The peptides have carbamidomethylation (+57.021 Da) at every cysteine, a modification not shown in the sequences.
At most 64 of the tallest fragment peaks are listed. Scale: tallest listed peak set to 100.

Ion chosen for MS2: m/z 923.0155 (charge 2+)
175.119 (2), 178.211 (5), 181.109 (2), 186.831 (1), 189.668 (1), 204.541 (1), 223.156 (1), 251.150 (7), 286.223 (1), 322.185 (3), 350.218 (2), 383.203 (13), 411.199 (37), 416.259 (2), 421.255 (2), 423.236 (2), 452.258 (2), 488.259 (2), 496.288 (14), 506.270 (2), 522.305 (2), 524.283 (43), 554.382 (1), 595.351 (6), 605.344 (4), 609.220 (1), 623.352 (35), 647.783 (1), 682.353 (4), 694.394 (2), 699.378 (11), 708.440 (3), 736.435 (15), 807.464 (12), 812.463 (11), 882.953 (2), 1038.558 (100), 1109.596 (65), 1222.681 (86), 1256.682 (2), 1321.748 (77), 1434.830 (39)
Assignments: 175.119 = y1 | 223.156 = int(HL-CO) | 251.150 = int(HL) | 322.185 = int(AHL) | 350.218 = int(HLV) | 383.203 = a4 | 411.199 = b4 | 416.259 = y3 | 421.255 = int(AHLV) | 423.236 = int(TAHL) | 496.288 = a5 | 506.270 = b5-H2O | 524.283 = b5 | 605.344 = b6-H2O | 623.352 = b6 | 682.353 = y6-NH3 | 699.378 = y6 | 708.440 = a7 | 736.435 = b7 | 812.463 = y7 | 1038.558 = y9 | 1109.596 = y10 | 1222.681 = y11 | 1321.748 = y12 | 1434.830 = y13
Peptide call: TTAHLVLAPELPGEQLR
Assignment confidence: 99%
Not ruled out: none close
PTMs: none | Backbone bonds with an ion: 9 of 16 | From protein: Valine--tRNA ligase (LOC113491923, A0A7E5V9I1) | Location: 911-927 | Measured neutral mass: 1844.016 Da | Stretches of unproven order: T1-H4, P9-E10, P12-E14, Q15-L16

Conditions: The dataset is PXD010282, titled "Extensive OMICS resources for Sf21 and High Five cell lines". The study's record names Spodoptera frugiperda and Trichoplusia ni. Conditions of this sample: strain: High Five; material: cells; extract: tryptic peptides, high pH reversed-phase prefractionated; method: MaxQuant Andromeda peak list, HCD FTMS. The protease used was trypsin. Fragment peaks have been charge-reduced to 1+ wherever their charge could be determined.